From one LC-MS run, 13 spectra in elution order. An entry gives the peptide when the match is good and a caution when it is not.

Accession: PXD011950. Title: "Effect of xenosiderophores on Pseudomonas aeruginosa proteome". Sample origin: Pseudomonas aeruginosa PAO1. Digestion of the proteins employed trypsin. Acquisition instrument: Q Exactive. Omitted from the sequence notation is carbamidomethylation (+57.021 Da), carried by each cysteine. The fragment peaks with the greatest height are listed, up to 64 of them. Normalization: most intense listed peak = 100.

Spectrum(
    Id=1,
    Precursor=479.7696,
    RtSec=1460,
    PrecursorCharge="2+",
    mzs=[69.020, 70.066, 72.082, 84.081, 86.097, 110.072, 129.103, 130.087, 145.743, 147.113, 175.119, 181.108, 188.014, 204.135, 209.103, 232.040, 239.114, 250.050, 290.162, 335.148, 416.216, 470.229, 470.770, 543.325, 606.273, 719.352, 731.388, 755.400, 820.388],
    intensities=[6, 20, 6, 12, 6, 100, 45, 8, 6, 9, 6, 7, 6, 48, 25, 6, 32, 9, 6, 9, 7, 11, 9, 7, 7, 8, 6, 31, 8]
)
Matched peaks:
147.113: y1
204.135: y2
416.216: y4
543.325: b5
755.400: b7
129.103: y1-H2O
130.087: y1-NH3
470.770: p-H2O 2+
70.066: imm P
84.081: imm K-NH3
86.097: imm L/I
Interpretation: LRATTPDGK
Certainty: fairly confident, 90%
Formula: C40H71N13O14 | Protein match: Enterochelin esterase N-terminal domain-containing protein (PA2452, Q9I130) | Protein's organism: Pseudomonas aeruginosa | Order taken from the database: L1-T5, P6-D7

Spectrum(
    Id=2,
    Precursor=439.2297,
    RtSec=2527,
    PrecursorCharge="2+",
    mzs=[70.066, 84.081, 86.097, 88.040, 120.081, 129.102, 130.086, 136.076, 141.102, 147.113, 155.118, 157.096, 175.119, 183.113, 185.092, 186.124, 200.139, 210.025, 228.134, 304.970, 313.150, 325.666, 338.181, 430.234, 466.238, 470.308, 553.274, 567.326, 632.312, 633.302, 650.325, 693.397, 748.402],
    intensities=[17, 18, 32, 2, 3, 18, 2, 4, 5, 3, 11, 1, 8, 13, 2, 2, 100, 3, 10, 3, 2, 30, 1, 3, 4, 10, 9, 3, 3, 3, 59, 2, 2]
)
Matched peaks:
175.119: y1
338.181: y2
466.238: y3
553.274: y4
650.325: y5
325.666: y5 2+
228.134: b2
632.312: y5-H2O
633.302: y5-NH3
200.139: a2
157.096: int(PS-CO)
185.092: int(PS)
313.150: int(PSQ)
70.066: imm P
86.097: imm L/I
136.076: imm Y
Interpretation: NIPSQYR
Certainty: confident, 99%
Formula: C38H60N12O12 | Protein match: Probable binding protein component of ABC iron transporter PA5217 (PA5217, Q9HTX3) | Protein's organism: Pseudomonas aeruginosa | Order taken from the database: N1-I2

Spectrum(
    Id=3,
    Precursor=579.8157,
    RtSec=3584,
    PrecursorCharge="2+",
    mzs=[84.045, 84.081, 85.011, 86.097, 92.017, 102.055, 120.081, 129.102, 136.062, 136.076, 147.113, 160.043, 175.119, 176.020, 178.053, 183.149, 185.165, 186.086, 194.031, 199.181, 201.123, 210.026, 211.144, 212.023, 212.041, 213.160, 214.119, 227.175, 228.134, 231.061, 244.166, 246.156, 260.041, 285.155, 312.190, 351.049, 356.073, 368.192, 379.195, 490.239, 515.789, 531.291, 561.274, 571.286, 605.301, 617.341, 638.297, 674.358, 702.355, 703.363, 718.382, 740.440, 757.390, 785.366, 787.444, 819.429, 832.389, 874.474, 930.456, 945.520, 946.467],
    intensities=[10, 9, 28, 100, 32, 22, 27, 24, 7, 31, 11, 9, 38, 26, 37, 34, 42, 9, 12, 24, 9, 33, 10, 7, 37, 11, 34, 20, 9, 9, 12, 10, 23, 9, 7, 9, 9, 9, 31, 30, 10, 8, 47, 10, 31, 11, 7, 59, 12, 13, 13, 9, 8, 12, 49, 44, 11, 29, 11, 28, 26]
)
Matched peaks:
175.119: y1
490.239: y5
561.274: y6
674.358: y7
787.444: y8
874.474: y9
945.520: y10
214.119: b2
285.155: b3
86.097: imm L/I
Interpretation: VNASLLAGSNGR
Certainty: confident, 99%
Formula: C47H83N17O17 | Protein match: Copper transport outer membrane porin OprC (oprC, G3XD89) | Protein's organism: Pseudomonas aeruginosa | Order taken from the database: V1-N2, G8-G11

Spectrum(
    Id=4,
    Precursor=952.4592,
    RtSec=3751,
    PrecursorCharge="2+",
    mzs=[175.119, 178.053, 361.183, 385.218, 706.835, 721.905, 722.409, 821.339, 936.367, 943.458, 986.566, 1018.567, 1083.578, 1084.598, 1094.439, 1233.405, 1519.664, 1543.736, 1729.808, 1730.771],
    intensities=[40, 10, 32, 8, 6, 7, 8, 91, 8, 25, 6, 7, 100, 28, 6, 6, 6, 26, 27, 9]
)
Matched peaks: nothing assigned
Interpretation: no peptide assigned

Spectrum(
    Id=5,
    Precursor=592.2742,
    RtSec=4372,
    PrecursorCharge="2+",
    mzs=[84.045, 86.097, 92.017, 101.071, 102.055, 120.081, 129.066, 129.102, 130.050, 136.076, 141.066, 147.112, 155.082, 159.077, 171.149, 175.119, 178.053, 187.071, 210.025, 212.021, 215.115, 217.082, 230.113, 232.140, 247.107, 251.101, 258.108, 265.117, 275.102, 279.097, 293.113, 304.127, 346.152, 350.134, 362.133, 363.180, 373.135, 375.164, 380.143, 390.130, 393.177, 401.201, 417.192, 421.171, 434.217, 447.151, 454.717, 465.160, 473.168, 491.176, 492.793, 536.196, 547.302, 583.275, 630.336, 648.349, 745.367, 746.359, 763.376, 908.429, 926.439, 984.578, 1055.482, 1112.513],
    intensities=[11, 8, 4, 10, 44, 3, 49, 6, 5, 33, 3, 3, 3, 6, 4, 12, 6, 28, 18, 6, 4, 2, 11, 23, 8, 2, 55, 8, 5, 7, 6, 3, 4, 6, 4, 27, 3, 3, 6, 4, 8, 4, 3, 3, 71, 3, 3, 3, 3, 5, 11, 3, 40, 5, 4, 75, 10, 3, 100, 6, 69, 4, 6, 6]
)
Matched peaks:
175.119: y1
232.140: y2
363.180: y3
434.217: y4
547.302: y5
648.349: y6
763.376: y7
926.439: y8
1055.482: y9
1112.513: y10
129.066: b2
258.108: b3
421.171: b4
536.196: b5
215.115: y2-NH3
346.152: y3-NH3
417.192: y4-NH3
630.336: y6-H2O
745.367: y7-H2O
908.429: y8-H2O
454.717: y8-H2O 2+
101.071: a2
230.113: a3
393.177: a4
159.077: int(GE-CO)
187.071: int(GE)
217.082: int(DT)
251.101: int(YD-CO)
265.117: int(EY-CO)
275.102: int(EY-H2O)
279.097: int(YD)
293.113: int(EY)
350.134: int(GEY)
362.133: int(YDT-H2O)
380.143: int(YDT)
401.201: int(DTLA)
465.160: int(GEYD)
84.045: imm E-H2O
86.097: imm L/I
102.055: imm E
136.076: imm Y
Interpretation: AGEYDTLAMGR
Certainty: confident, 99%
Formula: C49H78N14O18S | Protein match: Chemotaxis protein methyltransferase 1 (cheR1, O87131) | Protein's organism: Pseudomonas aeruginosa | Order taken from the database: none

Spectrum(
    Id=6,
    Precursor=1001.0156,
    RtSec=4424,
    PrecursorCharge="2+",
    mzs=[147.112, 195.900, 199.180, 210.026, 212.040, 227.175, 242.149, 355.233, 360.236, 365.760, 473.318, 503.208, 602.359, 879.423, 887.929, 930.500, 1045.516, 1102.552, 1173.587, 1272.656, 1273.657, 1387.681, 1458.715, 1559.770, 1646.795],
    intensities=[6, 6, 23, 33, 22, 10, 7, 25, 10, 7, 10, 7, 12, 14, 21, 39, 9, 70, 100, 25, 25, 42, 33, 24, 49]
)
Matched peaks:
147.112: y1
360.236: y3
473.318: y4
602.359: y5
930.500: y8
1045.516: y9
1102.552: y10
1173.587: y11
1272.656: y12
1387.681: y13
1458.715: y14
1559.770: y15
1646.795: y16
887.929: y17 2+
227.175: b2
355.233: b3
879.423: y17-NH3 2+
199.180: a2
242.149: int(LQ)
1273.657: y12 iso1
Interpretation: LLQSTADVAGDQAEEIRGK
Certainty: confident, 99%
Formula: C83H141N25O32 | Protein match: DUF883 domain-containing protein (PA3040, Q9HZG8) | Protein's organism: Pseudomonas aeruginosa | Order taken from the database: Q12-E14, R17-G18

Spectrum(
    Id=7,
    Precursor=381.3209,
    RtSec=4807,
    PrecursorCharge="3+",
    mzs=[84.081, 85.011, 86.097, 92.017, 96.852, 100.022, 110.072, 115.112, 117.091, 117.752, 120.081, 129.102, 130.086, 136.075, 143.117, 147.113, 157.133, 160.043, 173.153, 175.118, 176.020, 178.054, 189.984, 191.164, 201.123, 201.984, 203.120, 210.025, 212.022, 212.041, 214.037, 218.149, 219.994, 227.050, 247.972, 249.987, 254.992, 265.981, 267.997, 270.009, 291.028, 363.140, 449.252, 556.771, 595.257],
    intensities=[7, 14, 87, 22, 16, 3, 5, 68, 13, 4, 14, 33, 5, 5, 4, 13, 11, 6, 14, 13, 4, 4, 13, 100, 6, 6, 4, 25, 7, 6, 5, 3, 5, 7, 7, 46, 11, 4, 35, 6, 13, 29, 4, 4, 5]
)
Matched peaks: nothing assigned
Interpretation: unassigned

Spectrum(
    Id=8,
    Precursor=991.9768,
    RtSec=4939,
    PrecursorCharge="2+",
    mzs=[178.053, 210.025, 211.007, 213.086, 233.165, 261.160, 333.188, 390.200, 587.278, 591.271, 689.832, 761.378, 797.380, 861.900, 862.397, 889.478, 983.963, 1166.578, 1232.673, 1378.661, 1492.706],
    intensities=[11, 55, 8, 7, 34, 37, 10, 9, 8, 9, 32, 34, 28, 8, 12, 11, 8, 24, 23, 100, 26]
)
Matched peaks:
333.188: y3
591.271: y5
761.378: y7
889.478: y8
1166.578: y10
1378.661: y12
689.832: y12 2+
1492.706: y13
797.380: y14 2+
861.900: y15 2+
261.160: b2
390.200: b3
587.278: b5-H2O
233.165: a2
213.086: int(PD)
862.397: y15 2+ iso1
Interpretation: FIETNPDNYKGIEESAR
Certainty: confident, 99%
Formula: C86H131N23O31 | Protein match: Solute-binding protein family 3/N-terminal domain-containing protein (PA3313, Q9HYT1) | Protein's organism: Pseudomonas aeruginosa | Order taken from the database: F1-I2, P6-D7, N8-Y9, G11-I12, S15-R17

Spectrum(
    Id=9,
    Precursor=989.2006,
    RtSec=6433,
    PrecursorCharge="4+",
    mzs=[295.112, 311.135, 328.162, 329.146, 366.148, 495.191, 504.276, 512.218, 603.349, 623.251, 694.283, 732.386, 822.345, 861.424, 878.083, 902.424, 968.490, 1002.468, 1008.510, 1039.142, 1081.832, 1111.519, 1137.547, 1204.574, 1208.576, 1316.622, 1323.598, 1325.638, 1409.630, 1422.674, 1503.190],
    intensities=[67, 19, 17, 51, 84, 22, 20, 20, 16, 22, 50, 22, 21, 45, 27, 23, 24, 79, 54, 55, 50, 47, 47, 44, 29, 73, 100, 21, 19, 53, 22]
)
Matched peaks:
504.276: y4
603.349: y5
732.386: y6
861.424: y7
1008.510: y8
1137.547: y9
1208.576: y10
1323.598: y11
1422.674: y12
1316.622: y24 2+
878.083: y24 3+
295.112: b2
366.148: b3
495.191: b4
623.251: b5
694.283: b6
822.345: b7
1002.468: y18-H2O 2+
311.135: int(AEQ-H2O)
328.162: int(QAQ)
329.146: int(AEQ)
Interpretation: MYAEQAQQGEDAPQGEQAKAADDVVDAEFEEVKDNK
Certainty: fairly confident, 90%
Formula: C165H253N45O66S | Protein match: Chaperone protein DnaK (dnaK, Q9HV43) | Protein's organism: Pseudomonas aeruginosa | Order taken from the database: M1-Y2, Q8-A12, P13-V24, K33-K36

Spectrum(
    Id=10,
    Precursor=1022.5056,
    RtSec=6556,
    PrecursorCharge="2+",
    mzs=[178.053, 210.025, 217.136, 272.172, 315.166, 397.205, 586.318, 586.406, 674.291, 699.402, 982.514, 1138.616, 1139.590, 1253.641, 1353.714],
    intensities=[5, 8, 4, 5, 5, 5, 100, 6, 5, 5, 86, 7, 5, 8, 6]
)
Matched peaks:
586.318: y6
699.402: y7
982.514: y10
1138.616: y12
1253.641: y13
315.166: y3-H2O
674.291: b7-H2O
217.136: a2
397.205: int(PGEI)
Interpretation: LMTAGSMVDGVPGEIPGVEGK
Certainty: fairly confident, 90%
Formula: C87H146N22O30S2 | Protein match: Amino acid abc transporter substrate-binding paat family protein (PA5472, Q9HT98) | Protein's organism: Pseudomonas aeruginosa | Order taken from the database: L1-V8, G10-V11, P12-E14, P16-K21

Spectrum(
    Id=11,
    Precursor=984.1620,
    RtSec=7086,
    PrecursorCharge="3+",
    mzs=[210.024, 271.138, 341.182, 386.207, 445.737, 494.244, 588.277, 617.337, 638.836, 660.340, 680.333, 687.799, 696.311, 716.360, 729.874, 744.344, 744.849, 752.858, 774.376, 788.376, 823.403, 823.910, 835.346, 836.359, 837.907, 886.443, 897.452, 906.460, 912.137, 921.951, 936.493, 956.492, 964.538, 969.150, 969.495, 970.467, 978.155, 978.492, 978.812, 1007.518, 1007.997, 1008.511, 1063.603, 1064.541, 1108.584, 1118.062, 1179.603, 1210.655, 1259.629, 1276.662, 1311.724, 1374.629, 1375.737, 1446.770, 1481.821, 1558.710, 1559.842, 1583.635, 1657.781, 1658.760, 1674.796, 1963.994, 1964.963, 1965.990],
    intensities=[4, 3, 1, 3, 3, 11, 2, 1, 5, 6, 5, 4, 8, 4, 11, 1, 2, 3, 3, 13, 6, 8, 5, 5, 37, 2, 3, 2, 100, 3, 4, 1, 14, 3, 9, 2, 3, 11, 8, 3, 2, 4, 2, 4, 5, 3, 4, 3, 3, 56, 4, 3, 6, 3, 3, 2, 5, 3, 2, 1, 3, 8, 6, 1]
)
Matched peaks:
660.340: y6
823.403: y7
936.493: y8
1007.518: y9
1108.584: y10
1179.603: y11
1276.662: y12
638.836: y12 2+
1375.737: y13
1446.770: y14
1559.842: y15
1963.994: y19
1118.062: y21 2+
912.137: y25 3+
716.360: b6
494.244: b8 2+
696.311: b12 2+
752.858: b13 2+
788.376: b14 2+
1674.796: b15
837.907: b15 2+
886.443: b16 2+
921.951: b17 2+
1007.997: b19 2+
1064.541: b20 2+
386.207: y3-H2O
1259.629: y12-NH3
970.467: b8-NH3
687.799: b12-NH3 2+
744.344: b13-NH3 2+
1558.710: b14-NH3
1657.781: b15-NH3
978.155: p-H2O 3+
978.492: p-NH3 3+
341.182: int(PATA)
744.849: b13-NH3 2+ iso1
Interpretation: TDTRIERDSMGELAVPATALYGAQTQR
Certainty: fairly confident, 90%
Formula: C123H204N38O44S | Protein match: Fumarate hydratase class II 2 (fumC2, Q51404) | Protein's organism: Pseudomonas aeruginosa | Order taken from the database: T1-D2, T3-E6, R7-D8, S9-E12, G22-R27

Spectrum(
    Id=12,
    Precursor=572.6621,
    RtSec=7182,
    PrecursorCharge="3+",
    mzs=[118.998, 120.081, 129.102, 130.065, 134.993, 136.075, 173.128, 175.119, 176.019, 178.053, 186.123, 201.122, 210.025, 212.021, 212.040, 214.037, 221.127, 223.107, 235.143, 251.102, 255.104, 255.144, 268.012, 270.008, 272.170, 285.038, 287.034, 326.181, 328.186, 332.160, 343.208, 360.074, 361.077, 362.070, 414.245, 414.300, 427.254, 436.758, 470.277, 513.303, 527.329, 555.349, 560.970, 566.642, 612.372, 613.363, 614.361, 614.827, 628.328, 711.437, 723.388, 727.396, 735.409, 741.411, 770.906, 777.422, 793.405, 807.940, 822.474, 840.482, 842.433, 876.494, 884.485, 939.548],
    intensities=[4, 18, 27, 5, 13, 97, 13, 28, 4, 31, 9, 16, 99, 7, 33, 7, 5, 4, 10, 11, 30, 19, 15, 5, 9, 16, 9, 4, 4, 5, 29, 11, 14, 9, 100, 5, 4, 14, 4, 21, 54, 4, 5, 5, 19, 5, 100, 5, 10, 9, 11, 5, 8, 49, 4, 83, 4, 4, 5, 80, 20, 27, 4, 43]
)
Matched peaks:
175.119: y1
272.170: y2
343.208: y3
414.245: y4
527.329: y5
614.361: y6
777.422: y7
876.494: y8
513.303: b5
628.328: b6
741.411: b7
840.482: b8
939.548: b9
470.277: b9 2+
255.144: y2-NH3
326.181: y3-NH3
822.474: b8-H2O
201.122: a2
186.123: int(GK)
223.107: int(YS-CO)
251.102: int(YS)
328.186: int(VDL)
427.254: int(VDLV)
136.075: imm Y
Interpretation: DLGKVDLVVYSLAAPR
Certainty: confident, 99%
Formula: C78H130N20O23 | Protein match: Enoyl-[acyl-carrier-protein] reductase [NADH] (fabV, Q9HZP8) | Protein's organism: Pseudomonas aeruginosa | Order taken from the database: D1-V5

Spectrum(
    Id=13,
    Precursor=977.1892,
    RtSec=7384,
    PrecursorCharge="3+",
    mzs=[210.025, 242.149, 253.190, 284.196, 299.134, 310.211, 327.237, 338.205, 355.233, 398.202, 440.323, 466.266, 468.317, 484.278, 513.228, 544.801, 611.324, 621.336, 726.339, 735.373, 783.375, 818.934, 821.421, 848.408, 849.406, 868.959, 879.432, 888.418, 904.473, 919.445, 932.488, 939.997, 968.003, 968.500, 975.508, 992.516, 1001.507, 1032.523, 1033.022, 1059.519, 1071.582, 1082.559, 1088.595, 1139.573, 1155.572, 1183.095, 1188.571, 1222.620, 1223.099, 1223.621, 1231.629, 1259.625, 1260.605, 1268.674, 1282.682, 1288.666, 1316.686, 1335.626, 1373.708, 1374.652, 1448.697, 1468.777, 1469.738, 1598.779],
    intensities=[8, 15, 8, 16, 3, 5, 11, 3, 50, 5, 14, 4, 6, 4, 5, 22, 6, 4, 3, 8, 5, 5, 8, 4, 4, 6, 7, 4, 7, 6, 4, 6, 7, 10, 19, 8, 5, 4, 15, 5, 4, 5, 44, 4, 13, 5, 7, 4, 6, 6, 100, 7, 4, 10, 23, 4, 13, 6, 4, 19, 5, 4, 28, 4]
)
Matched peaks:
1088.595: y10
544.801: y10 2+
868.959: y16 2+
904.473: y17 2+
939.997: y18 2+
975.508: y19 2+
1033.022: y20 2+
1082.559: y21 2+
1139.573: y22 2+
1183.095: y23 2+
1231.629: y24 2+
355.233: b4
468.317: b5
1222.620: y24-H2O 2+
1223.099: y24-NH3 2+
327.237: a4
440.323: a5
242.149: int(AIG)
284.196: int(IGL)
299.134: int(PSN)
398.202: int(PSNV)
513.228: int(PSNVD)
Interpretation: LAIGLPSNVDAAATGYVIDPAAVSNAFRR
Certainty: fairly confident, 85%
Formula: C130H209N37O40 | Protein match: chitinase (chiC, Q9I1H5) | Protein's organism: Pseudomonas aeruginosa | Order taken from the database: L1-G4, T14-D19, P20-R29